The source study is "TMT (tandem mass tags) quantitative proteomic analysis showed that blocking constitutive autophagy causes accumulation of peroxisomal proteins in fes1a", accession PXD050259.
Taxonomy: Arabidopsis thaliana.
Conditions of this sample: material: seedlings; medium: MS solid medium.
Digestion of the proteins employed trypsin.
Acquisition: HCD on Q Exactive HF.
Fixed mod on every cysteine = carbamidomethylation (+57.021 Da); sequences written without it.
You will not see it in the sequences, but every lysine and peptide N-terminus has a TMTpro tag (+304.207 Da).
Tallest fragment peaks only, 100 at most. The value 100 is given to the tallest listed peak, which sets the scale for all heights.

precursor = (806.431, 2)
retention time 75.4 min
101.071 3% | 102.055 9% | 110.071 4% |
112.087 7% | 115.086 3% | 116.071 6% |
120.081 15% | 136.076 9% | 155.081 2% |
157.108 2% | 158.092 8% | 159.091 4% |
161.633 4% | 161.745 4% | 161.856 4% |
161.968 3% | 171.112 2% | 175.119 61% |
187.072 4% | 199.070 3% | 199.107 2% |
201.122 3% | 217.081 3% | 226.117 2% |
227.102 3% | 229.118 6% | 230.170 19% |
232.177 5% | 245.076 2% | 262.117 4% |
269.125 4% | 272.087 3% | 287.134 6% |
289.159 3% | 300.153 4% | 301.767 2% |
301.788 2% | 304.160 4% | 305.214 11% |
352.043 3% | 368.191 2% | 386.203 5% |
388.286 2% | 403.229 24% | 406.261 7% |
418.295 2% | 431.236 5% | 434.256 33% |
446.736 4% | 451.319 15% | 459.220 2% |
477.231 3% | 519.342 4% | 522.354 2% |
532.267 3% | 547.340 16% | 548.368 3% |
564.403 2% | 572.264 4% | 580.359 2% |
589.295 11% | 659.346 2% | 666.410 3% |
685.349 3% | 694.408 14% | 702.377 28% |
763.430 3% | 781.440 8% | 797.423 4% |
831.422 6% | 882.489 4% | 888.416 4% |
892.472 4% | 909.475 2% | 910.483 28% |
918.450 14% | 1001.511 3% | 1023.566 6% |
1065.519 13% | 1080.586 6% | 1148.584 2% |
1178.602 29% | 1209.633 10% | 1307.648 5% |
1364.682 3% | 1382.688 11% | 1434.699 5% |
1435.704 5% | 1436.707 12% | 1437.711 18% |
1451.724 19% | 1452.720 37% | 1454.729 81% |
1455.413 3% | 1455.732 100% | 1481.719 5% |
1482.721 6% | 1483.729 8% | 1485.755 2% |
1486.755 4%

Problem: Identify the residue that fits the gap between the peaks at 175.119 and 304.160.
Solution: The match is glutamate (E): gap 129.041, residue mass 129.043.

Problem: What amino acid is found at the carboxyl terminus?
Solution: Arginine (R)

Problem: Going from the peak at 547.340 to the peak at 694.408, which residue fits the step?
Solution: Between the peaks lies a gap of 147.068, matching phenylalanine (F), for which the residue mass is 147.068.

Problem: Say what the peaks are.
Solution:
175.119	y1 +R
304.160	y2 +E
403.229	y3 +V
532.267	y4 +E
589.295	y5 +G
702.377	y6 +I
831.422	y7 +E
918.450	y8 +S
1065.519	y9 +F
1178.602	y10 +L
434.256	b1 +E
547.340	b2 +L
694.408	b3 +F
781.440	b4 +S
910.483	b5 +E
1023.566	b6 +I
1080.586	b7 +G
1209.633	b8 +E
157.108	y1-H2O
158.092	y1-NH3
287.134	y2-NH3
386.203	y3-NH3
572.264	y5-NH3
685.349	y6-NH3
763.430	b4-H2O
892.472	b5-H2O
406.261	a1
519.342	a2
666.410	a3
882.489	a5
797.423	precursor-H2O++
171.112	IG internal
187.072	GE internal
199.070	SE-H2O internal
201.122	EV-CO internal
217.081	SE internal
229.118	EV internal
300.153	EIG internal
477.231	LFSE internal
102.055	E immonium
112.087	R-NH3 immonium
120.081	F immonium
305.214	cleaved tag

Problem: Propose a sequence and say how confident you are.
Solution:
* ELFSEIGEVER | very strong, 99%

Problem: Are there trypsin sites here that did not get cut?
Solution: No missed cleavages.